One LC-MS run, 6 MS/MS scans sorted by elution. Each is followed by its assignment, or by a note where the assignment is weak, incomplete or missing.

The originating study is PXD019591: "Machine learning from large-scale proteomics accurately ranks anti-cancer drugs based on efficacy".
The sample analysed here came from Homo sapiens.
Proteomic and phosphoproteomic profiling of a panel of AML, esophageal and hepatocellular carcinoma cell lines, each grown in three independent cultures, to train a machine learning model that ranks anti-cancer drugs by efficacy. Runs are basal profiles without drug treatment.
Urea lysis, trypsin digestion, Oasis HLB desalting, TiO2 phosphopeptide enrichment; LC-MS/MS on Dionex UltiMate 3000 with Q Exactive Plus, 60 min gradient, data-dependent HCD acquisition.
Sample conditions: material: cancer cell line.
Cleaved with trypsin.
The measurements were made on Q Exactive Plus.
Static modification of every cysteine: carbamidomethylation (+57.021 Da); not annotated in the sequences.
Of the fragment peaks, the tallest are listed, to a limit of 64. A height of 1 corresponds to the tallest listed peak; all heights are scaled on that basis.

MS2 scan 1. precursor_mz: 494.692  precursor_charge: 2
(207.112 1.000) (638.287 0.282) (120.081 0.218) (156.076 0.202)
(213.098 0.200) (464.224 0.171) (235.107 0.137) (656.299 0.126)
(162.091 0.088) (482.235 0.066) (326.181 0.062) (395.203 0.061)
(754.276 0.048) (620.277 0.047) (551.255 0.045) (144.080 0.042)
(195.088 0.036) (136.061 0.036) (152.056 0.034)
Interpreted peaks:
  156.076 y1
  213.098 y2
  326.181 y3
  754.276 y7
  235.107 b2
  195.088 y2-H2O
  395.203 y4-H3PO4
  482.235 y5-H3PO4
  656.299 y7-H3PO4
  207.112 a2
  120.081 immonium F
Putative peptide: SFSSSS(ph)IGH 80% / SFSSS(ph)SIGH 15%

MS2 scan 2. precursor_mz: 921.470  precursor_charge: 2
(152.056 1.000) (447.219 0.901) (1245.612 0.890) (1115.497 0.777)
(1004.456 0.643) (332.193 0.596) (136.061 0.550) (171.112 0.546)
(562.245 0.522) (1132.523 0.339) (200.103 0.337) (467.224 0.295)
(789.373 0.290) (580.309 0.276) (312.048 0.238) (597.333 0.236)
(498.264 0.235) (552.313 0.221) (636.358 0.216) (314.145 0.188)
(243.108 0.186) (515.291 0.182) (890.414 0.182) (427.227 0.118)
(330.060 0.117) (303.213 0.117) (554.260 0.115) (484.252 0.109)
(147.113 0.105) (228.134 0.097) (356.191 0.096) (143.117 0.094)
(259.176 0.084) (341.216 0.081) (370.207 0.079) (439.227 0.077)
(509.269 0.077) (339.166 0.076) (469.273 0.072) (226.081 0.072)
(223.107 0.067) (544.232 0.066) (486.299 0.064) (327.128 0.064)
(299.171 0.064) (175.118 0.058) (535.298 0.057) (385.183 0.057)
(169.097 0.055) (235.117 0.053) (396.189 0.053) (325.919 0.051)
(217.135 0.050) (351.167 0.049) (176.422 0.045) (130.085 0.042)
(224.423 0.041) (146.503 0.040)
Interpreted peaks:
  147.113 y1
  332.193 y3
  447.219 y4
  562.245 y5
  789.373 y7
  890.414 y8
  1004.456 y9
  1132.523 y10
  1245.612 y11
  171.112 b2
  370.207 b4
  484.252 b5
  597.333 b6
  130.085 y1-NH3
  544.232 y5-H2O
  1115.497 y10-NH3
  467.224 b5-NH3
  580.309 b6-NH3
  143.117 a2
  200.103 internal AQ
  228.134 internal NL
  243.108 internal QN
  314.145 internal AQN
  341.216 internal NLI
  356.191 internal QNL
  385.183 internal AAQN
  427.227 internal AQNL
  469.273 internal QNLI
Putative peptide: VAAQNLIQNTNIDN(deam)GQK 99%

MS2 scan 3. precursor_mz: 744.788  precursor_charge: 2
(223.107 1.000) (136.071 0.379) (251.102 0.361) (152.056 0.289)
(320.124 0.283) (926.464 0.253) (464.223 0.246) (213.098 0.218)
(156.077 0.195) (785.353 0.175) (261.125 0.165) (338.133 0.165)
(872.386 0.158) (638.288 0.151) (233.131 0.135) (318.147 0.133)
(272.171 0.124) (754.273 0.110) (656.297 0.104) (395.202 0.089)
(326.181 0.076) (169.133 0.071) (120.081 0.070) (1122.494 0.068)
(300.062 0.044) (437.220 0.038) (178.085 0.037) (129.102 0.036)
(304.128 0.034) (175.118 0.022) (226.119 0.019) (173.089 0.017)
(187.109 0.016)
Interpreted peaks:
  156.077 y1
  213.098 y2
  326.181 y3
  754.273 y7
  251.102 b2
  338.133 b3
  395.202 y4-H3PO4
  656.297 y7-H3PO4
  320.124 b3-H2O
  223.107 a2
  120.081 immonium F
Putative peptide: SYSYSFSSSS(ph)IGH 55% / SYSYSFS(ph)SSSIGH 15% / SYSYSFSSS(ph)SIGH 15% / SYSYSFSS(ph)SSIGH 15%

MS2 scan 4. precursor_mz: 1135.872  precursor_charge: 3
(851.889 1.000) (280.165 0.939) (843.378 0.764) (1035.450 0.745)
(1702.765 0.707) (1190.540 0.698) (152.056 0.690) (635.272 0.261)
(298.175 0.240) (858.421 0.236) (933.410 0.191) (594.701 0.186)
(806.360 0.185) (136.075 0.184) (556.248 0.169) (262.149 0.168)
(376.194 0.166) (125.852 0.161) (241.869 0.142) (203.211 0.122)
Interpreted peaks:
  262.149 y2
  376.194 y3
  635.272 y6
  1035.450 y10
  1702.765 y18
  851.889 y18^2+
  933.410 y19^2+
  843.378 y18-NH3^2+
  280.165 internal PVT-H2O
  298.175 internal PVT
  136.075 immonium Y
Putative peptide: GIPGFGNTGNISGAPVTYPSAGAQGVNNTASGN(deam)NSR 45% / GIPGFGNTGNISGAPVTYPSAGAQGVNNTASGNN(deam)SR 10% / another sequence or form 45%

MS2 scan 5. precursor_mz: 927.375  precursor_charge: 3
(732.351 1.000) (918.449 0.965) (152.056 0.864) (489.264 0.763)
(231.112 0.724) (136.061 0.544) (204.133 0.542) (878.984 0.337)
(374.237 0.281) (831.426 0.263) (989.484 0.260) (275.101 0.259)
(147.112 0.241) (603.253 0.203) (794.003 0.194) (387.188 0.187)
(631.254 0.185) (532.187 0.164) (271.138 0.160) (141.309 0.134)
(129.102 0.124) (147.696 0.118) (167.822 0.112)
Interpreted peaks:
  147.112 y1
  204.133 y2
  374.237 y4
  489.264 y5
  732.351 y7
  831.426 y8
  918.449 y9
  989.484 y10
  532.187 b5
  631.254 b6
  129.102 y1-H2O
Putative peptide: TDEDAVLMDGMT(ph)ESDTASVNEN(deam)GLGK 80% / another sequence or form 20%

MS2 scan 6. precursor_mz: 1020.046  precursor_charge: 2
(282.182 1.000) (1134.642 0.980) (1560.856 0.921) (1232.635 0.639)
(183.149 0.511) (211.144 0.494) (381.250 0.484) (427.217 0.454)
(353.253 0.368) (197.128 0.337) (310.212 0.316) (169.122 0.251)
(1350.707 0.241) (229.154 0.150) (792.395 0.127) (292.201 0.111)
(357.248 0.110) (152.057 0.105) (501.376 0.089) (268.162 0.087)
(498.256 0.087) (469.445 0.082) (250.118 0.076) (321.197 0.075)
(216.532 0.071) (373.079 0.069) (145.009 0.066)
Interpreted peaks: none
Putative peptide: unassigned